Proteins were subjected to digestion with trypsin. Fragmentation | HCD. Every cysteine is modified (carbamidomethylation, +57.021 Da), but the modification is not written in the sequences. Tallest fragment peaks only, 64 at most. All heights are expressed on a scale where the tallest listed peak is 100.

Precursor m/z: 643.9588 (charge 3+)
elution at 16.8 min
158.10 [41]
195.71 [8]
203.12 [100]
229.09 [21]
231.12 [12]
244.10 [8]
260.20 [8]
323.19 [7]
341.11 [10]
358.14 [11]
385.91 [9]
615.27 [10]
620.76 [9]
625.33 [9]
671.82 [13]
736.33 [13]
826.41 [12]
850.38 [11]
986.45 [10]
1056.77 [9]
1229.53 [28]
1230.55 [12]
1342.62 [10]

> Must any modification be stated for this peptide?
No, none.

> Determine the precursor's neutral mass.
Multiplying (m/z − 1.00728) by 3 gives a neutral mass of 1928.855 Da.

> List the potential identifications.
MVNNEINECSNHNNIK
Assignment confidence: 99%

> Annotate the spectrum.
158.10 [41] none
195.71 [8] none
203.12 [100] a2
229.09 [21] internal NN
231.12 [12] b2
244.10 [8] none
260.20 [8] y2
323.19 [7] none
341.11 [10] none
358.14 [11] internal NNE
385.91 [9] none
615.27 [10] y10++
620.76 [9] none
625.33 [9] y5
671.82 [13] y11++
736.33 [13] y12++
826.41 [12] y7
850.38 [11] y14++
986.45 [10] y8
1056.77 [9] none
1229.53 [28] y10
1230.55 [12] none
1342.62 [10] y11

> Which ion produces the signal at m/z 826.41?
The m/z 826.41 peak is y7, meaning the last 7 residues (SNHNNIK), charge 1+.

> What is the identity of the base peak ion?
Ion: a2. m/z: 203.12. Corresponds to the first 2 residues (MV), charge 1+, minus CO.

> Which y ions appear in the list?
y2, y5, y7, y8, y10, y11, y12 and y14.

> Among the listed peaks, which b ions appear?
b2.